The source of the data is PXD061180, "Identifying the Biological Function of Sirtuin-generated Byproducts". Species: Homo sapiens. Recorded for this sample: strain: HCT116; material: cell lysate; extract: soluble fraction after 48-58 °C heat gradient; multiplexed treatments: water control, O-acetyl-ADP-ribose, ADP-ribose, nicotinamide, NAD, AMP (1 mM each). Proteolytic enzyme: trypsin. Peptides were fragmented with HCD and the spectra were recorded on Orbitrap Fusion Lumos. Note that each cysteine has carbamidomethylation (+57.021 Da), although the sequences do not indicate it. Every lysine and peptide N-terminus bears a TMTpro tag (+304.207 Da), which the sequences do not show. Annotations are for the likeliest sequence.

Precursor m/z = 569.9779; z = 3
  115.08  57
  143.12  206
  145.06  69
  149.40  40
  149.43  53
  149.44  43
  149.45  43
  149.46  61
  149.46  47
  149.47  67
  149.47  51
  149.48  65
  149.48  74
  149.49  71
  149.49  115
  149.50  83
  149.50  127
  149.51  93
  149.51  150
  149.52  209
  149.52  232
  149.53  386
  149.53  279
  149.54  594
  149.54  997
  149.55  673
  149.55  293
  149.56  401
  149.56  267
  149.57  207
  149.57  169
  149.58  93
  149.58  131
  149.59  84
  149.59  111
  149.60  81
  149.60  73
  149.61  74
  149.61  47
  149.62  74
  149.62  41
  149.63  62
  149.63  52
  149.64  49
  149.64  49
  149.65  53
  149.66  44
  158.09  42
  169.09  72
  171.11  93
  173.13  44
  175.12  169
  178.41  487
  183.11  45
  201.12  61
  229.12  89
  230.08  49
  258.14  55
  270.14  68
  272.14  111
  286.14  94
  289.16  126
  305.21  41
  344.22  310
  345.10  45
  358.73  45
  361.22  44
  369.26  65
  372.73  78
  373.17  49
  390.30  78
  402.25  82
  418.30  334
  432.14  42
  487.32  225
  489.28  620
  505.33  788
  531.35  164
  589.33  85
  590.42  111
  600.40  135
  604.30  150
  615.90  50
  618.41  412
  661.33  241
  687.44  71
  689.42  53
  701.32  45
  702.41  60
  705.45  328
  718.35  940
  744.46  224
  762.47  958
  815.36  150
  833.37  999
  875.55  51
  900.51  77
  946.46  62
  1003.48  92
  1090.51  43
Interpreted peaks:
175.12  y1
289.16  y2
402.25  y3
489.28  y4
604.30  y5
661.33  y6
718.35  y7
833.37  y8
946.46  y9
1003.48  y10
1090.51  y11
418.30  b1
505.33  b2
618.41  b3
705.45  b4
762.47  b5
875.55  b6
158.09  y1-NH3
272.14  y2-NH3
701.32  y7-NH3
815.36  y8-H2O
487.32  b2-H2O
600.40  b3-H2O
687.44  b4-H2O
744.46  b5-H2O
390.30  a1
590.42  a3
143.12  internal GL-CO
145.06  internal SG
171.11  internal GL
173.13  internal SL-CO
183.11  internal SL-H2O
201.12  internal SL
229.12  internal LD
230.08  internal DGG
258.14  internal LSG
286.14  internal GLD
345.10  internal DGGD
373.17  internal SGLD
305.21  intact tag
Leading candidate: LSLSGLDGGDSINR (very strong, 99%)
Formula: C65[13C]7H123N19[15N]2O26 | Calculated monoisotopic mass: 1706.9124 Da | Error: -0.3 ppm | Explained intensity: 49% | Backbone bonds with an ion: 13 of 13 | Species: Homo sapiens | Residues the ladder does not order: none